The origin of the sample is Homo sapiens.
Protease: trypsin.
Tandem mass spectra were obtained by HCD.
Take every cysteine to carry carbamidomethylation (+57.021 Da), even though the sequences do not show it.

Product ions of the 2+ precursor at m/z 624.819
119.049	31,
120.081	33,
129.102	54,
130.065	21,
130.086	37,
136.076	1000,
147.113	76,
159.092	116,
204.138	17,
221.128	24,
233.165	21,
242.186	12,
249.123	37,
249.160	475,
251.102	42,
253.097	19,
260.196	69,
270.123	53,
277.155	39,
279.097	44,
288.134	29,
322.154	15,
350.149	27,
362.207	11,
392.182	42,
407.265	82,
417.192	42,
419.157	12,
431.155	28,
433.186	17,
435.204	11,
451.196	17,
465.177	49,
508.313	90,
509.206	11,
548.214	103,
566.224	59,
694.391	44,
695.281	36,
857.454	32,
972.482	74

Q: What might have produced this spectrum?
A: YIDYWTFLK
P(correct): 99%

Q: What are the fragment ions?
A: immonium Y at 136.076; a2 at 249.160; immonium W at 159.092; y4 at 508.313; y3 at 407.265; y1 at 147.113; y7 at 972.482; y2 at 260.196; int(DYWT) at 566.224; y1-18 at 129.102; int(WT-18) at 270.123; int(DYW) at 465.177; y5 at 694.391; int(DY) at 279.097; int(DY-28) at 251.102; int(WTF-18) at 417.192; b3 at 392.182; b2 at 277.155; int(TF) at 249.123; y1-17 at 130.086; immonium F at 120.081; y6 at 857.454; int(WT) at 288.134; int(YW) at 350.149; int(TF-28) at 221.128; int(YWT) at 451.196; int(YWT-18) at 433.186; int(YW-28) at 322.154; y2-18 at 242.186; int(TFL) at 362.207; int(WTF) at 435.204

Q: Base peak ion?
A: m/z 136.076 is immonium Y: the immonium ion of tyrosine.

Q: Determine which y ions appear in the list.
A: y1, y2, y3, y4, y5, y6 and y7.

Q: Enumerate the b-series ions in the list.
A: b2 and b3.

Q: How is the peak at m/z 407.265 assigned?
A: m/z 407.265 is labelled y3, which refers to the last 3 residues (FLK), charge 1+.